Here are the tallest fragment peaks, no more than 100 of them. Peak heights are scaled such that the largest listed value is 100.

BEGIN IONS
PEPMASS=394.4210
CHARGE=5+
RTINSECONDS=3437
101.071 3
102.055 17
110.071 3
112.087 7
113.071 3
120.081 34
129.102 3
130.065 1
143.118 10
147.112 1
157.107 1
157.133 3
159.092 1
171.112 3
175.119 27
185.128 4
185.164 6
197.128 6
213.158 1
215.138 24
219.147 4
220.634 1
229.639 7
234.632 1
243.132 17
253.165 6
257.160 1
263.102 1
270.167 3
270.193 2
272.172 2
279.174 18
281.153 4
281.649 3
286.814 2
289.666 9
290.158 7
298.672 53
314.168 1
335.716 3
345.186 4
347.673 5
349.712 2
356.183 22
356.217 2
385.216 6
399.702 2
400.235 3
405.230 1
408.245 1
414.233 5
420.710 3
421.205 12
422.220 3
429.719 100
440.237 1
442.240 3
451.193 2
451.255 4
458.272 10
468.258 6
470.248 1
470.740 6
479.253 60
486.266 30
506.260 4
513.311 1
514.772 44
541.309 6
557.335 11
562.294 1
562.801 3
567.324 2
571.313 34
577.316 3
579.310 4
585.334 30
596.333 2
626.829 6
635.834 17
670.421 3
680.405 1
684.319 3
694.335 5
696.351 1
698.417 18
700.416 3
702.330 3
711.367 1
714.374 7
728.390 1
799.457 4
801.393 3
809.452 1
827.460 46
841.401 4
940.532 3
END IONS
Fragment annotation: 175.12 y1, 596.33 y4, 298.67 y4++, 711.37 y5, 356.18 y5++, 429.72 y6++, 286.81 y6+++, 479.25 y7++, 514.77 y8++, 571.31 y9++, 635.83 y10++, 270.19 b2, 385.22 b3, 486.27 b4, 585.33 b5, 698.42 b6, 349.71 b6++, 827.46 b7, 414.23 b7++, 157.11 y1-H2O, 451.26 y3-NH3, 579.31 y4-NH3, 290.16 y4-NH3++, 694.34 y5-NH3, 347.67 y5-NH3++, 841.40 y6-NH3, 420.71 y6-H2O++, 421.21 y6-NH3++, 470.25 y7-H2O++, 470.74 y7-NH3++, 506.26 y8-NH3++, 562.80 y9-NH3++, 626.83 y10-H2O++, 253.17 b2-NH3, 468.26 b4-H2O, 234.63 b4-H2O++, 567.32 b5-H2O, 680.41 b6-H2O, 809.45 b7-H2O, 405.23 b7-H2O++, 458.27 a4, 557.34 a5, 670.42 a6, 143.12 internal AV-CO, 157.13 internal LA-CO, 171.11 internal AV, 185.13 internal LA, 185.16 internal VL-CO, 213.16 internal VL, 215.14 internal LE-CO, 243.13 internal LE, 263.10 internal FD, 314.17 internal ELA, 356.22 internal LEL, 101.07 Q immonium, 102.06 E immonium, 110.07 H immonium, 112.09 R-NH3 immonium, 120.08 F immonium
Top candidate: LRDTVLELAVFDQHRR (secure, 99%)
Calculated mass: 1967.0701 Da; Order not shown by the fragments: L1-R2, Q13-R15

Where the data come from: The sample derives from Homo sapiens. Sample details: material: ejaculated spermatozoa. Proteins were cut into peptides with trypsin. Tandem mass spectra were obtained by HCD.